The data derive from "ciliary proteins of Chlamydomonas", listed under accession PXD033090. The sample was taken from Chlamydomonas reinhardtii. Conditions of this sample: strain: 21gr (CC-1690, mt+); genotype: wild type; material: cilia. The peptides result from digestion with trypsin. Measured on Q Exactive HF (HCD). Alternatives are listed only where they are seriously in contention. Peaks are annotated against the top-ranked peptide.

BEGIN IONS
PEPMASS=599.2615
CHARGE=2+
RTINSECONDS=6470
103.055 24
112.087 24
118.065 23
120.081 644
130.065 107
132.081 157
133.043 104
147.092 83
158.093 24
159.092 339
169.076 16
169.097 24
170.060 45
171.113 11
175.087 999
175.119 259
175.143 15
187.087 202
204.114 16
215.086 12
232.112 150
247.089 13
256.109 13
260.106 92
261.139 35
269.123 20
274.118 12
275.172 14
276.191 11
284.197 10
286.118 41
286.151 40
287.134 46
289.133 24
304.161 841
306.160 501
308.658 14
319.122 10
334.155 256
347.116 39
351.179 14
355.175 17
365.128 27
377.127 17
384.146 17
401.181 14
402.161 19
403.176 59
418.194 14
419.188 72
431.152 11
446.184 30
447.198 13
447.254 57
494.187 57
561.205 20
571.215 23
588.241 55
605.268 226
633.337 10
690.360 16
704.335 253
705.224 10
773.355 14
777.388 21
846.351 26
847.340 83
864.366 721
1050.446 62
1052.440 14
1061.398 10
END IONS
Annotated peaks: 175.119 (y1); 304.161 (y2); 419.188 (y3); 605.268 (y4); 704.335 (y5); 864.366 (y6); 1050.446 (y7); 334.155 (b2); 494.187 (b3); 158.093 (y1-17); 286.151 (y2-18); 287.134 (y2-17); 401.181 (y3-18); 402.161 (y3-17); 588.241 (y4-17); 846.351 (y6-18); 847.340 (y6-17); 306.160 (a2); 232.112 (internal-C(cam)V-28); 260.106 (internal-C(cam)V); 319.122 (internal-WC(cam)-28); 347.116 (internal-WC(cam)); 431.152 (internal-WDE); 446.184 (internal-WC(cam)V); 112.087 (imm R-17); 120.081 (imm F); 133.043 (imm C(cam)); 159.092 (imm W)
Leading candidate: FWC(cam)VWDER [99%]
Mods: carbamidomethylation on C3
Calculated mass: 1196.5073 Da
Cleavages seen: 7 of 7
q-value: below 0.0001
From protein: RIB72 protein (CHLRE_02g091700v5, Q8LKK4)
Protein positions: 275-282
Species: Chlamydomonas reinhardtii
Measured neutral mass: 1196.508 Da
Stretches of unproven order: none